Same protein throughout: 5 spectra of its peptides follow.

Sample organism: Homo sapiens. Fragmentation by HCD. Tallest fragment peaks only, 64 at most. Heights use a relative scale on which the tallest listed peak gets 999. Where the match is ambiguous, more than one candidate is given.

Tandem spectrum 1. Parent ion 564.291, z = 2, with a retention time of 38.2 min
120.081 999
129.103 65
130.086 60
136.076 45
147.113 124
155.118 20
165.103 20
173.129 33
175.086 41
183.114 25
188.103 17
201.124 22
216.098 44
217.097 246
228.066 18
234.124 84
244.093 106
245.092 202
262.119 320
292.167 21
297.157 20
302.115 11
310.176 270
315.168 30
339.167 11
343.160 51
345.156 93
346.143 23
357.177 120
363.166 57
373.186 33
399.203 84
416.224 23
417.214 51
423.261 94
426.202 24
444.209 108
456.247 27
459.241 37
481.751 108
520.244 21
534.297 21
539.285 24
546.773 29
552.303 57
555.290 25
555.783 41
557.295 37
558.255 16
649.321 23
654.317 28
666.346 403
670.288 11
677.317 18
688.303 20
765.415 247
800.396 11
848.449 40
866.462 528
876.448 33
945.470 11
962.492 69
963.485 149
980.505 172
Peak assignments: y1 (147.11); y2 (310.18); y3 (423.26); y4 (552.30); y5 (666.35); y6 (765.42); y7 (866.46); y8 (980.51); b2 (262.12); b3 (363.17); y1-H2O (129.10); y1-NH3 (130.09); y2-H2O (292.17); y4-H2O (534.30); y5-NH3 (649.32); y7-H2O (848.45); y8-H2O (962.49); y8-NH3 (963.49); y8-H2O(2+) (481.75); b2-NH3 (245.09); b3-H2O (345.16); b3-NH3 (346.14); b7-H2O (800.40); a2 (234.12); prec-H2O(2+) (555.29); prec-NH3(2+) (555.78); int. TV-CO (173.13); int. TV-H2O (183.11); int. NT-CO (188.10); int. TV (201.12); int. NT (216.10); int. NE (244.09); int. NTV-H2O (297.16); int. NTV (315.17); int. NEI-H2O (339.17); int. VNE (343.16); int. NEI (357.18); int. TVNE (444.21); int. VNEI (456.25); int. NEIY (520.24); immonium F (120.08); immonium Y (136.08)
Possible peptides:
1) FNTVNEIYK [99%]

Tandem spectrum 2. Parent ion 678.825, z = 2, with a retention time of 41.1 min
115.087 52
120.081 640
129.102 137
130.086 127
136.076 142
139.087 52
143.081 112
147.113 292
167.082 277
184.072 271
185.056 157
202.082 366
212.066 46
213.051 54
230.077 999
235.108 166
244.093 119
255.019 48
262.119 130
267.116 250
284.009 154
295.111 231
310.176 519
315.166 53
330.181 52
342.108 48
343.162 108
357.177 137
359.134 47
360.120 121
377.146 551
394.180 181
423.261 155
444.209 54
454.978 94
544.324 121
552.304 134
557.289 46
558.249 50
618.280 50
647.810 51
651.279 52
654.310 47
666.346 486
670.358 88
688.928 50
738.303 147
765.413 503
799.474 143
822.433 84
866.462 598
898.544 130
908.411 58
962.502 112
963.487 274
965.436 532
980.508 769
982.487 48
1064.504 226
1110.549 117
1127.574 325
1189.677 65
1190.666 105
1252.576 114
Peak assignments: y1 (147.11); y2 (310.18); y3 (423.26); y4 (552.30); y5 (666.35); y6 (765.41); y7 (866.46); y8 (980.51); y9 (1127.57); b2 (230.08); b3 (377.15); y1-H2O (129.10); y1-NH3 (130.09); y8-H2O (962.50); y8-NH3 (963.49); y9-NH3 (1110.55); b2-H2O (212.07); b2-NH3 (213.05); b3-H2O (359.13); b3-NH3 (360.12); a2 (202.08); int. NE (244.09); int. FN (262.12); int. NTV (315.17); int. VNE (343.16); int. NEI (357.18); int. TVNE (444.21); immonium F (120.08); immonium Y (136.08)
Possible peptides:
1) NDFNTVNEIYK [99%]

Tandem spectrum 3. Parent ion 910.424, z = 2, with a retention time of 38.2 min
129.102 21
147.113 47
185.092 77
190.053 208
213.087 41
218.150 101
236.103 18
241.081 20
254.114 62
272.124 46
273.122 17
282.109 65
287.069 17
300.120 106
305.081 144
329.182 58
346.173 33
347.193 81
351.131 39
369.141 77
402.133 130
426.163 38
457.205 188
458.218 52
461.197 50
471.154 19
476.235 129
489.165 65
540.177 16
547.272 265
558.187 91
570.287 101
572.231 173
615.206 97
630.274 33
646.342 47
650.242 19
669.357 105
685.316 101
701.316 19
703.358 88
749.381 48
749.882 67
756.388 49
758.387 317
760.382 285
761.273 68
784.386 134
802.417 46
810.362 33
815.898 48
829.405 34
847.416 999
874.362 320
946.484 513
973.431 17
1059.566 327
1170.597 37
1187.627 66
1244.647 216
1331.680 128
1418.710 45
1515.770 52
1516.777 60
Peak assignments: y1 (147.11); y2 (218.15); y3 (347.19); y4 (476.24); y5 (547.27); y6 (646.34); y7 (703.36); y8 (760.38); y9 (847.42); y10 (946.48); y11 (1059.57); y12 (1187.63); y13 (1244.65); y14 (1331.68); y15 (1418.71); y16 (1515.77); y16(2+) (758.39); y17(2+) (815.90); b1 (190.05); b2 (305.08); b3 (402.13); b4 (489.17); b7 (761.27); b8 (874.36); b9 (973.43); y1-H2O (129.10); y3-H2O (329.18); y9-H2O (829.41); y12-NH3 (1170.60); y16-H2O(2+) (749.38); b2-CH4SO (241.08); b2-H2O (287.07); b4-H2O (471.15); b5-H2O (558.19); b6-H2O (615.21); b8-CH4SO (810.36); int. PS (185.09); int. DP (213.09); int. PSS-H2O (254.11); int. PSS (272.12); int. SGQ (273.12); int. DPS-H2O (282.11); int. DPS (300.12); int. PSSGQ (457.21); int. PSSGQL (570.29); y16-H2O(2+)+i (749.88); y16+i (1516.78)
Possible peptides:
1) [+42.0106]-M[+15.9949]DPSSGQLVSGGVAEEAK [99%]

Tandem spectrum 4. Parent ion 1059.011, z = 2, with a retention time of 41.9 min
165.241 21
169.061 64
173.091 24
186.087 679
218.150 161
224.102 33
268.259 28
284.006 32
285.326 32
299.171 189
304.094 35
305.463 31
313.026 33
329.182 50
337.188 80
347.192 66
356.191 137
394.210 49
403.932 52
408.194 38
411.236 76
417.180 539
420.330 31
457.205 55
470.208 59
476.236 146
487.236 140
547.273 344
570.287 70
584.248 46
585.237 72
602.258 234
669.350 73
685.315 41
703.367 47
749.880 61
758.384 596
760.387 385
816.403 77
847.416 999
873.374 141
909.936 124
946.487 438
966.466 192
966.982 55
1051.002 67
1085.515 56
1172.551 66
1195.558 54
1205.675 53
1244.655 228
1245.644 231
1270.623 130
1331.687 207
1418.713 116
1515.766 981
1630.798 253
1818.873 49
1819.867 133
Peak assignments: y2 (218.15); y3 (347.19); y4 (476.24); y5 (547.27); y7 (703.37); y8 (760.39); y9 (847.42); y10 (946.49); y13 (1244.66); y14 (1331.69); y15 (1418.71); y16 (1515.77); y16(2+) (758.38); y17 (1630.80); y19 (1818.87); y19(2+) (909.94); y20(2+) (966.47); b2 (186.09); b3 (299.17); b4 (356.19); b5 (487.24); b6 (602.26); b9 (873.37); b13 (1270.62); y3-H2O (329.18); y16-NH3(2+) (749.88); b2-NH3 (169.06); b5-NH3 (470.21); b6-H2O (584.25); b6-NH3 (585.24); int. GMD (304.09); int. IGMD (417.18); int. PSSGQ (457.21); int. PSSGQL (570.29)
Possible peptides:
1) GQIGMDPSSGQLVSGGVAEEAK [99%]

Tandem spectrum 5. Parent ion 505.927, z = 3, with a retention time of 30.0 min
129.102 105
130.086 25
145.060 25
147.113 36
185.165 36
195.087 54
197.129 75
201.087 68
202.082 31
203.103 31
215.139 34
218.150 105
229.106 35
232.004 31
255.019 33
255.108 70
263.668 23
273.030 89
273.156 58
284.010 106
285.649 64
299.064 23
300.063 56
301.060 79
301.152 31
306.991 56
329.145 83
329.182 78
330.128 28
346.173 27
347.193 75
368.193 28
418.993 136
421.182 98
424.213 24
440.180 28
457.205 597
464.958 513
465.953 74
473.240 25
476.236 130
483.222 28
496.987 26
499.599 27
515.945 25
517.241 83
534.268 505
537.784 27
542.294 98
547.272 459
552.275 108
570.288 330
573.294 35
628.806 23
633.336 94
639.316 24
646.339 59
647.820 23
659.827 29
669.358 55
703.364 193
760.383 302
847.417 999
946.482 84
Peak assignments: y1 (147.11); y2 (218.15); y3 (347.19); y4 (476.24); y5 (547.27); y6 (646.34); y7 (703.36); y8 (760.38); y9 (847.42); y9(2+) (424.21); y10 (946.48); b4 (329.15); b5 (457.21); b6 (570.29); b7 (669.36); y1-H2O (129.10); y1-NH3 (130.09); y3-H2O (329.18); b5-NH3 (440.18); b6-H2O (552.28); a4 (301.15); a6 (542.29); int. SG (145.06); int. AE (201.09); int. SGG (202.08); int. AEE (330.13)
Possible peptides:
1) PSSGQLVSGGVAEEAK [99%]

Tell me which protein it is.
2-iminobutanoate/2-iminopropanoate deaminase (RIDA, P52758).

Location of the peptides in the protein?
GQIGMDPSSGQLVSGGVAEEAK (35-56), MDPSSGQLVSGGVAEEAK (39-56), PSSGQLVSGGVAEEAK (41-56), NDFNTVNEIYK (87-97), FNTVNEIYK (89-97).

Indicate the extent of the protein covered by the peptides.
The coverage comes to 33 of 137 residues, or 24%.